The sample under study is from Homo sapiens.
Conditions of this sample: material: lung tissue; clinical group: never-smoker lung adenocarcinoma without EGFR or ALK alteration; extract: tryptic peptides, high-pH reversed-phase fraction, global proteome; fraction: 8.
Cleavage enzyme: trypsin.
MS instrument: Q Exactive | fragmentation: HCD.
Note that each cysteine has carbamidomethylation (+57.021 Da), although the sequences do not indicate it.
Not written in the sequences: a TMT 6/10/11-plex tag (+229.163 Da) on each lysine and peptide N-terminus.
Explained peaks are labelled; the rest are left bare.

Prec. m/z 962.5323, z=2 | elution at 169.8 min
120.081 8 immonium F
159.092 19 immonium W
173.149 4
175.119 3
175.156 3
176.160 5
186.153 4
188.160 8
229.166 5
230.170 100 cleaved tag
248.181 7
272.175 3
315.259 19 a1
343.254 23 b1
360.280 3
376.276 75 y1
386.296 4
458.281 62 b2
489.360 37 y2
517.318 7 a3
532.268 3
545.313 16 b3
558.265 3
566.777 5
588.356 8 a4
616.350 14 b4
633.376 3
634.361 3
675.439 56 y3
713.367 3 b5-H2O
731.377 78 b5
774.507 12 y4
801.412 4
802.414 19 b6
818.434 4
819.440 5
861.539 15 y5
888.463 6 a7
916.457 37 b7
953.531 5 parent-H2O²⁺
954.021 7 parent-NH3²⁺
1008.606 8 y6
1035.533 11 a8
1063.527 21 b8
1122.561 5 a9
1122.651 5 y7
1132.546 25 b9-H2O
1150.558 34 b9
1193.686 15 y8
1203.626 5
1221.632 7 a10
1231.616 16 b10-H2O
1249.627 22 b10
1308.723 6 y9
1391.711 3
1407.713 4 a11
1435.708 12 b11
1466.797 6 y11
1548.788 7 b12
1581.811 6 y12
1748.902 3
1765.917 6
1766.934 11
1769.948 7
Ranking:
1) LDSADANFSVWIK	99%
PTMs: only the fixed ones; Chemical formula: C83[13C]8H140N18[15N]2O25; Calculated monoisotopic mass: 1923.0508 Da; Backbone bonds with an ion: 12 of 12; Protein: Isoform 2 of Protein SGT1 homolog (SUGT1, Q9Y2Z0-2); Location: 108-120; Observed mass: 1923.050 Da